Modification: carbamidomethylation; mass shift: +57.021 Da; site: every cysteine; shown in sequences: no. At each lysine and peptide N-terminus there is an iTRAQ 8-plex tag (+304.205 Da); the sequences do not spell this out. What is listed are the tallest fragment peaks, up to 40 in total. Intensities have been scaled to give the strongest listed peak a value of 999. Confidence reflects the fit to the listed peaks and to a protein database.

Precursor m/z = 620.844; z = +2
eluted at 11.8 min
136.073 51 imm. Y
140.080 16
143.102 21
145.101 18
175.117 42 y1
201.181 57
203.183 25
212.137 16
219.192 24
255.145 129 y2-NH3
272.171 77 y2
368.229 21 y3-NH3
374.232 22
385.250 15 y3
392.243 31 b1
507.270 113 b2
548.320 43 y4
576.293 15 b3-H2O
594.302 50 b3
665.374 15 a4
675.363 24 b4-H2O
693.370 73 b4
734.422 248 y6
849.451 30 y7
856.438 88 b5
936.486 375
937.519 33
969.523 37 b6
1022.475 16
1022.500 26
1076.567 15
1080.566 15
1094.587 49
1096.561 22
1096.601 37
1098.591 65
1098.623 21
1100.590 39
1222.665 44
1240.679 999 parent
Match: SDSVYLPR
Confidence in the match: 99%
Modifications: only the fixed ones | Formula: C48[13C]7H89N14[15N]O17 | Matched intensity: 69% | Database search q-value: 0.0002

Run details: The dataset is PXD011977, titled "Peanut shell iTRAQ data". The specimen is from Arachis hypogaea. Sample conditions: run type: fraction series; material: shell; extract: high-pH reversed-phase peptide fraction; itraq channels: mixed treatment conditions. Protease: trypsin. The instrument in this experiment was TripleTOF 5600.